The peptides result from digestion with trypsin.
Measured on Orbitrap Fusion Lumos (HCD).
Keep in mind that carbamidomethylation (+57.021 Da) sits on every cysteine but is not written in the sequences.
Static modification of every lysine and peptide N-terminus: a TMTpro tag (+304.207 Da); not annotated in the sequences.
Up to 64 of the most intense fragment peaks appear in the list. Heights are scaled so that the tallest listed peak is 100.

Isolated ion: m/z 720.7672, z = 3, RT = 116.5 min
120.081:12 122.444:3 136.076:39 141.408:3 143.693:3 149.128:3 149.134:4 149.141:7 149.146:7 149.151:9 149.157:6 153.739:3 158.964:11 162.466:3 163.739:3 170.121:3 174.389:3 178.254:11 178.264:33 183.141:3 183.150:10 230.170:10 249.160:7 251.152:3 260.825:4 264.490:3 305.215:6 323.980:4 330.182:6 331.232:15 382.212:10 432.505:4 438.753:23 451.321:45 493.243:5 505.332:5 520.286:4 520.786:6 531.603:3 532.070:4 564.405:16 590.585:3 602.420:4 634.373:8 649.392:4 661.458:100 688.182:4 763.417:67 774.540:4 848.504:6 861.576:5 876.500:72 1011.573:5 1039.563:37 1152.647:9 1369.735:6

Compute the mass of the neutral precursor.
In daltons, 2159.280, from (m/z − 1.00728) × 3.

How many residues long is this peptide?
The peptide is 13 residues long.

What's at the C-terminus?
Lysine (K)

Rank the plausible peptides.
{"SLEEIYLFSLPIK": "near certain, 99%"}

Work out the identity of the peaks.
120.081 [F immonium] | 136.076 [Y immonium] | 305.215 [intact tag] | 331.232 [y3²⁺] | 451.321 [y1] | 505.332 [b2] | 564.405 [y2] | 634.373 [b3] | 661.458 [y3] | 763.417 [b4] | 774.540 [y4] | 848.504 [a5] | 861.576 [y5] | 876.500 [b5] | 1011.573 [a6] | 1039.563 [b6] | 1152.647 [b7]

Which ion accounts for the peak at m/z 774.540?
Ion y4 is the peak at m/z 774.540: the last 4 residues (LPIK), charge 1+.

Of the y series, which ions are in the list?
y1, y2, y3, y4 and y5.